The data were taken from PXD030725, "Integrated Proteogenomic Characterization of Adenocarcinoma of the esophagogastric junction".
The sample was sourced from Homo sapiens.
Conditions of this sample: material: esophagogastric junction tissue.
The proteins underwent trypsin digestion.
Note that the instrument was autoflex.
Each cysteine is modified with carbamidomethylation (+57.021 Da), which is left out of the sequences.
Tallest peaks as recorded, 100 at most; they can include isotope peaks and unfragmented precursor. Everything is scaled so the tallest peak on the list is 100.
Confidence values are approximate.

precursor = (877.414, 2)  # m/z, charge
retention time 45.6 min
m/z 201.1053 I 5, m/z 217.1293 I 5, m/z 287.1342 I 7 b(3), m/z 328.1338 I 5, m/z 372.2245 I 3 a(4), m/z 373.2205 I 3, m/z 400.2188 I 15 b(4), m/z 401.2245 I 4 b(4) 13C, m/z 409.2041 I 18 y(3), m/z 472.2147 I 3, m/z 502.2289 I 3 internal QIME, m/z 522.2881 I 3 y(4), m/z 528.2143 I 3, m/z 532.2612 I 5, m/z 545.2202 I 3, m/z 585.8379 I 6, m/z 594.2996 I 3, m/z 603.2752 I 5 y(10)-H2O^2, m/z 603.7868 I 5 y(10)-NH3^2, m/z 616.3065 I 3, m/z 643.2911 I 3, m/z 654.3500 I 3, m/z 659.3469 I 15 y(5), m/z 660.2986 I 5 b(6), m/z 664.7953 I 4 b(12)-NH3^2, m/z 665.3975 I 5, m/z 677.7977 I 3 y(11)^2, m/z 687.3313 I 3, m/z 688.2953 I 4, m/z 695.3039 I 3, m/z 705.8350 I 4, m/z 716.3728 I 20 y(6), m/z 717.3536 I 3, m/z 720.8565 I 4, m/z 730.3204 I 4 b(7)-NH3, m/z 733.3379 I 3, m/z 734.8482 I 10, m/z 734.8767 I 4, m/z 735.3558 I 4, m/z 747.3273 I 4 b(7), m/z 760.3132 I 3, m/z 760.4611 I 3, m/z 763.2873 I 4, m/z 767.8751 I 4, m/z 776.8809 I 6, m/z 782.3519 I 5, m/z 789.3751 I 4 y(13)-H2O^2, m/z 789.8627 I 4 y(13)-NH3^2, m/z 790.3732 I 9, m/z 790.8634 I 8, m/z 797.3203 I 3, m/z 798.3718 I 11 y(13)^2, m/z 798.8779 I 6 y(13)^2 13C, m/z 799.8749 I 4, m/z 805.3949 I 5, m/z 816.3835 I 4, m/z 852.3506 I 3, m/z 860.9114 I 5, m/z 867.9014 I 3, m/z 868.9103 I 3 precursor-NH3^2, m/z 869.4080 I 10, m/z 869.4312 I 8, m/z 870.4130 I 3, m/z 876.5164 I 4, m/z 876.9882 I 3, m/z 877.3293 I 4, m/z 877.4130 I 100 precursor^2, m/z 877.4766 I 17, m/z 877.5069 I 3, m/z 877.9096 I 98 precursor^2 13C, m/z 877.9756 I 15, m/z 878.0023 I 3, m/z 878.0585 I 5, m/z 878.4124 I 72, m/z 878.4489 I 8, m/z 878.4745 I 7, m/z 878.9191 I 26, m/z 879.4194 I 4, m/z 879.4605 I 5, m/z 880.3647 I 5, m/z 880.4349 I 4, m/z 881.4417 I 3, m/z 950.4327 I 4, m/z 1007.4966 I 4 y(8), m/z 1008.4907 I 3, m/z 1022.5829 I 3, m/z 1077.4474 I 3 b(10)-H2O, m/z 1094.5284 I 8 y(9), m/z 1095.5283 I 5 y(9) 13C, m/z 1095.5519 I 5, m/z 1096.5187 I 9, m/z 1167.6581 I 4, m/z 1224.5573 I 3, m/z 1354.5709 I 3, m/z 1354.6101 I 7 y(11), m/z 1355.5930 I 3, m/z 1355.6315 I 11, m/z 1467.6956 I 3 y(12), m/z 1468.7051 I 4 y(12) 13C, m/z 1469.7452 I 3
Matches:
1. SAQIMESQYGHLFDK - 99%
Modifications: none; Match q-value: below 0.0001; Protein match: MAGUK p55 subfamily member 7 (MPP7, Q5T2T1); Residues whose order the peaks leave open: S1-A2, M5-E6, Q8-Y9, F13-K15